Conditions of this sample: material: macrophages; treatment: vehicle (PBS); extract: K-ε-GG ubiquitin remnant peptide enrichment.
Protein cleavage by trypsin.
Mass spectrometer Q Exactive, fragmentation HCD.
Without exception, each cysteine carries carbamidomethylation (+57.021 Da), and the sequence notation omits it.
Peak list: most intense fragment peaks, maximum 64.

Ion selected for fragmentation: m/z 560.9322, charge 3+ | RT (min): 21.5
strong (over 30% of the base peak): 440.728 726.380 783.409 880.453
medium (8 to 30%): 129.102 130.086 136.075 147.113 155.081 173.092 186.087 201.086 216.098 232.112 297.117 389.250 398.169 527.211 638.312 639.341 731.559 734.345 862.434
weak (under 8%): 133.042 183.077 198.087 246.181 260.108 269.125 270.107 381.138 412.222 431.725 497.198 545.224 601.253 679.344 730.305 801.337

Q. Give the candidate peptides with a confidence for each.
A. EASQEANAPGSSYK(gg)K (prob. 99%)

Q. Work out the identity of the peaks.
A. y1-H2O = 129.102, y1-NH3 = 130.086, imm Y = 136.075, y1 = 147.113, int PG = 155.081, a2 = 173.092, b2-H2O = 183.077, int AN = 186.087, int SQ-H2O = 198.087, b2 = 201.086, int SQ = 216.098, b3-H2O = 270.107, y2 = 389.250, b4-H2O = 398.169, y7-H2O 2+ = 431.725, y7 2+ = 440.728, b5-H2O = 527.211, b5 = 545.224, y4 = 639.341, y5 = 726.380, b7 = 730.305, int PGSSYK(gg) = 734.345, y6 = 783.409, b8 = 801.337, y7-H2O = 862.434, y7 = 880.453

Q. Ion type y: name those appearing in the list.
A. y1, y2, y4, y5, y6 and y7.

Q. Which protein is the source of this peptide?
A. Probable RNA-binding protein 19 (Rbm19, Q8R3C6), residues 481 to 495.